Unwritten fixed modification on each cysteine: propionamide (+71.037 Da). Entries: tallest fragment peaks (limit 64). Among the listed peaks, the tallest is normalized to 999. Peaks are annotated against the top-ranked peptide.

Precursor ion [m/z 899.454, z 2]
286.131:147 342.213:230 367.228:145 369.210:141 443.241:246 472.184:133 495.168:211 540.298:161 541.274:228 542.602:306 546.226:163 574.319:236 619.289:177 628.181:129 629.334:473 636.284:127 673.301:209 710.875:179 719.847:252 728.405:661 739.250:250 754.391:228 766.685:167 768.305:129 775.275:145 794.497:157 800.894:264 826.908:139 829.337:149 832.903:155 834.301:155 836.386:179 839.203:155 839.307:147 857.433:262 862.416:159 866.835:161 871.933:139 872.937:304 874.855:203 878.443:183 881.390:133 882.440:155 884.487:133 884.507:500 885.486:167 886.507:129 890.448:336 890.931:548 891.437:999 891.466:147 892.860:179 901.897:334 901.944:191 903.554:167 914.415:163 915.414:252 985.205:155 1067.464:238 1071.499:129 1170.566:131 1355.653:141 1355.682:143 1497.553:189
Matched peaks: 629.334 (y6); 728.405 (y7 +V); 884.487 (y9 +GV); 1355.653 (y13); 443.241 (b4); 914.415 (b8); 540.298 (y5-H2O); 541.274 (y5-NH3); 826.908 (y16-NH3 2+); 719.847 (b14-NH3 2+); 890.448 (parent-H2O 2+); 890.931 (parent-NH3 2+); 891.437 (parent-NH3 2+ iso1)
Interpretation: KAWGNNQDGVVASQPAR
Estimated probability: 90%
PTMs: none | Elemental formula: C76H120N26O25 | Theoretical neutral mass: 1796.8918 Da | Intensity explained: 32% | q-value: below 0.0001 | Protein match: Synaptosomal-associated protein 25 (SNAP25, P60880) | Precursor neutral mass: 1796.893 Da | Order taken from the database: K1-G4, N5-D8, G9-V10, A12-R17

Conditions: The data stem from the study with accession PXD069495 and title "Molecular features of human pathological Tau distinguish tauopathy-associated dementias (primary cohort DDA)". The sample under study is from Homo sapiens. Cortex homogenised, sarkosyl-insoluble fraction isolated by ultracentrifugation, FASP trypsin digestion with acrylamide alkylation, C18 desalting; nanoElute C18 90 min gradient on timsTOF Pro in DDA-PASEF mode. The sample: material: cerebral cortex; clinical group: chronic traumatic encephalopathy; extract: sarkosyl-insoluble fraction. The proteins underwent trypsin digestion. The measurements were made on timsTOF Pro.